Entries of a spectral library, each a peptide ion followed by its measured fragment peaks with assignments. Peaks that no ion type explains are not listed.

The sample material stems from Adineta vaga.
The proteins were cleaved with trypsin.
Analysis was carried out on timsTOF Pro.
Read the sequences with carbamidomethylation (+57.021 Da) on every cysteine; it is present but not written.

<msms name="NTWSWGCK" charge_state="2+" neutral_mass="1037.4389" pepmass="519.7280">
<Mz>274.119 307.141 364.166 384.165 402.176 404.137 462.701 511.211 550.245 637.277 805.353 823.357 924.410</Mz>
<i>3.9 11.2 21.5 4.0 9.5 6.9 4.0 7.9 31.7 100.0 5.0 54.6 5.5</i>
<ion>"internal WS" "y2" "y3" "b3-H2O" "b3" "internal WGC" "y7^2" "precursor-NH3^2" "y4" "y5" "y6-H2O" "y6" "y7"</ion>
</msms>
Estimated probability: 99%